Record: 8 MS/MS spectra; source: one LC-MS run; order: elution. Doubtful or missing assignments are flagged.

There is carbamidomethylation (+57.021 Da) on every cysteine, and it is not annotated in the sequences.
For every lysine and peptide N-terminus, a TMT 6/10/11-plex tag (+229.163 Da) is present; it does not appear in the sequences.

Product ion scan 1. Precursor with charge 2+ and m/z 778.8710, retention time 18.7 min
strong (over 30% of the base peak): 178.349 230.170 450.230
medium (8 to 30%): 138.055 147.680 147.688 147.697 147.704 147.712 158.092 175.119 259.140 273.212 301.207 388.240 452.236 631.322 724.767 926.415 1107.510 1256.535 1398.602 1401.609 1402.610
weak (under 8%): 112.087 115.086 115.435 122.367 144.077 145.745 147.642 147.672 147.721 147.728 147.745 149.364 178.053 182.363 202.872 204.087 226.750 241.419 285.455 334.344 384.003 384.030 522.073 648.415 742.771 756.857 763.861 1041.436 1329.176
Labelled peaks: none
Peptide matches: not identified

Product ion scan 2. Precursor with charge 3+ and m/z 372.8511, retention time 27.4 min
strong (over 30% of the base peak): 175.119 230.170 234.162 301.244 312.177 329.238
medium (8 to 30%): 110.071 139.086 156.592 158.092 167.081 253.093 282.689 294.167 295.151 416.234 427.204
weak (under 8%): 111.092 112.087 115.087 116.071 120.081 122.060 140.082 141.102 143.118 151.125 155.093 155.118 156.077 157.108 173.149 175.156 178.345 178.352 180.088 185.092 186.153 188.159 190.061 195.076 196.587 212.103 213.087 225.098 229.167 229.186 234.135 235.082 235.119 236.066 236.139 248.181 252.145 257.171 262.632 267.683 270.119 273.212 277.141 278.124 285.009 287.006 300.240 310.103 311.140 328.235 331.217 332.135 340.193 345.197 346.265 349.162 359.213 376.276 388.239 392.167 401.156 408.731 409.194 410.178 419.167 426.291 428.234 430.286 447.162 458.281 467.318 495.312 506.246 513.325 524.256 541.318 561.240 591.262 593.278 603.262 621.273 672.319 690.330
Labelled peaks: none
Peptide matches: no confident match

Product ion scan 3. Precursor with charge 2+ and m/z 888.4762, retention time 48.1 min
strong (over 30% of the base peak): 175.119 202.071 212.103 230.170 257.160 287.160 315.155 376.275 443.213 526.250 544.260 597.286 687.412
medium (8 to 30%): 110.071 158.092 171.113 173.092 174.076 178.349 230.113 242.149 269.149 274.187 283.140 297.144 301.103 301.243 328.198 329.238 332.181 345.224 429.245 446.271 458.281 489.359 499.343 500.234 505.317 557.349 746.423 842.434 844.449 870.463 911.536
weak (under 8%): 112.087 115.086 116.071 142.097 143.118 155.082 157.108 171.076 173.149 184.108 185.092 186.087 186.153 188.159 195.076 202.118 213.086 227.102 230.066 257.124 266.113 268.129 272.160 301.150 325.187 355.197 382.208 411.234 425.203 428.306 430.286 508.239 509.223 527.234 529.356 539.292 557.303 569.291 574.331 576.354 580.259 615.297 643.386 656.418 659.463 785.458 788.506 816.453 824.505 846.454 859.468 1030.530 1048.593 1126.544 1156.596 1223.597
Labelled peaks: none
Peptide matches: unknown

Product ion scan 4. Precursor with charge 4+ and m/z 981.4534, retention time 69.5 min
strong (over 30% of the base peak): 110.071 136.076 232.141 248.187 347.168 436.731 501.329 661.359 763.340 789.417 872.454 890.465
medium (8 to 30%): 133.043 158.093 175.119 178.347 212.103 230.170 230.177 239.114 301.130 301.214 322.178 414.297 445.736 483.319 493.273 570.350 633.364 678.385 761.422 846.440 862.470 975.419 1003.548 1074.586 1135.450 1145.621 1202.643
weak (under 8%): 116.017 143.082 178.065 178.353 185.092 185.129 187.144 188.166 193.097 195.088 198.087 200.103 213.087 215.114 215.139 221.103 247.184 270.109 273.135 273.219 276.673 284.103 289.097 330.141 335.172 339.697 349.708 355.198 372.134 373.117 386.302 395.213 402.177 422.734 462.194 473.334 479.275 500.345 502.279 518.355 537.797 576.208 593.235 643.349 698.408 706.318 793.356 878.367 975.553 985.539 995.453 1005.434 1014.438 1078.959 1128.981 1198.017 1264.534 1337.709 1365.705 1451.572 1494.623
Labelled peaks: none
Peptide matches: unknown

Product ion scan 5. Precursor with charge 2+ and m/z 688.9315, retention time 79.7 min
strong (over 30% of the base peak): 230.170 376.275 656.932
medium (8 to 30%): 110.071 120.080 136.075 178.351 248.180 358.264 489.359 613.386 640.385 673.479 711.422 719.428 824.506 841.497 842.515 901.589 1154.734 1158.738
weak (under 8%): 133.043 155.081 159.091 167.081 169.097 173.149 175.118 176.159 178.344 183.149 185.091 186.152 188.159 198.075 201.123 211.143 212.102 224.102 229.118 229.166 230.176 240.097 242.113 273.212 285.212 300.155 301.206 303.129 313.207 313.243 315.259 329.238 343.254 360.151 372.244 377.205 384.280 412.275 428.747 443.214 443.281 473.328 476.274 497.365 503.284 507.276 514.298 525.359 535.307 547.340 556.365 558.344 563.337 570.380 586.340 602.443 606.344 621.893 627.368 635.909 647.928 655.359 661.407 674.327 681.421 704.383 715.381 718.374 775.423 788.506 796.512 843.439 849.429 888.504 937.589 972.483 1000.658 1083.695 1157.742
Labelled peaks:
- y1 +K, 376.275
- y2 +L, 489.359
- y3 +L, 602.443
- y4 +A, 673.479
- y5 +D, 788.506
- y7 +IV, 1000.658
- b1 +M(+15.99), 377.205
- b4 +IVD, 704.383
- b5 +A, 775.423
- b6 +L, 888.504
- y1-H2O, 358.264
- b3-CH4SO, 525.359
- b4-CH4SO, 640.385
- b5-CH4SO, 711.422
- b6-CH4SO, 824.506
- b7-CH4SO, 937.589
- p-CH4SO++, 656.932
- cleaved tag, 230.170
Peptide matches:
1. M(+15.99)IVDALLK, 0.80
2. M(+15.99)VIDALLK, 0.10
The peaks leave doubt about the order of one residue pair.

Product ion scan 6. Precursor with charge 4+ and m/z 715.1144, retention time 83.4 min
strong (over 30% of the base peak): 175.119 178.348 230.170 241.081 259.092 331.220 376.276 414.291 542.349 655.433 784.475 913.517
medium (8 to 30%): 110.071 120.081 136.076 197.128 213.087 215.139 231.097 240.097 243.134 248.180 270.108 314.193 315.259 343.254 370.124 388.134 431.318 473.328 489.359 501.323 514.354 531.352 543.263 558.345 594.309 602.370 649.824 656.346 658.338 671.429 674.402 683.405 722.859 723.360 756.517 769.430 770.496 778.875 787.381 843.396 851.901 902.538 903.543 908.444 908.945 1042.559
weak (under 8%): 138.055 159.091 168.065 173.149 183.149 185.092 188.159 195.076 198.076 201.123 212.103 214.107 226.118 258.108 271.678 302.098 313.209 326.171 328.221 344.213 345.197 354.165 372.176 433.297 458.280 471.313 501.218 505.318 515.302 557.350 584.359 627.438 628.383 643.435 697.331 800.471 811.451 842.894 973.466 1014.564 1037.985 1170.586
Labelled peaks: none
Peptide matches: unassigned

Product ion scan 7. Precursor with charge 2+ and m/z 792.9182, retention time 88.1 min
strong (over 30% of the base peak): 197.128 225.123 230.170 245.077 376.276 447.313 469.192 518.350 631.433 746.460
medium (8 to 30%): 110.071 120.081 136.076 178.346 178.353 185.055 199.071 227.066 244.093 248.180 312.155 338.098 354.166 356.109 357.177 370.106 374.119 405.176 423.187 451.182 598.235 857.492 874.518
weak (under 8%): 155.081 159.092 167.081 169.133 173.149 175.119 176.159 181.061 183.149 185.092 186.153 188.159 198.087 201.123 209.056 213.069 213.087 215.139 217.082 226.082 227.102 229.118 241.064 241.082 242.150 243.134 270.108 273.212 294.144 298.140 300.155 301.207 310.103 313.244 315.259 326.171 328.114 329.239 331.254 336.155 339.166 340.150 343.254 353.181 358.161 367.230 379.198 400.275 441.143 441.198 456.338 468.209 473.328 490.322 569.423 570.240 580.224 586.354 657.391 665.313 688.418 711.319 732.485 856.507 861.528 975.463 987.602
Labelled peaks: none
Peptide matches: no reliable match

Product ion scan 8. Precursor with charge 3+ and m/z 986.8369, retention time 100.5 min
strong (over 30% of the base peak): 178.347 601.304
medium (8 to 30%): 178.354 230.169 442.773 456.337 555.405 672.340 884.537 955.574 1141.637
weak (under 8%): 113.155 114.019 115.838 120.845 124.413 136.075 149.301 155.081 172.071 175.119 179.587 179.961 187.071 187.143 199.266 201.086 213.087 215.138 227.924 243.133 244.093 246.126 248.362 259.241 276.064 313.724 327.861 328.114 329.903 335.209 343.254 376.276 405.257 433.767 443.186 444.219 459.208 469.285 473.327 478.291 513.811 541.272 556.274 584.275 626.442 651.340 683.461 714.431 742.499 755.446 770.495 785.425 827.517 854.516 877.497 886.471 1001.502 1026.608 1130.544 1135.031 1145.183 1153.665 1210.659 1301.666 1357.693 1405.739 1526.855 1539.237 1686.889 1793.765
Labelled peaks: none
Peptide matches: none found

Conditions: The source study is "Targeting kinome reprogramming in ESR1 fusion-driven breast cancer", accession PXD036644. Species in the dataset: Homo sapiens and Mus musculus. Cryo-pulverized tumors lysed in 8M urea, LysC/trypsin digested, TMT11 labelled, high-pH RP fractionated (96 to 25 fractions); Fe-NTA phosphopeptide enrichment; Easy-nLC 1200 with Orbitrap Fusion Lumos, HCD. Recorded for this sample: material: patient-derived xenograft tumor; clinical group: ER-positive breast cancer; fraction: 05. Protease: trypsin. Spectra were acquired by HCD fragmentation.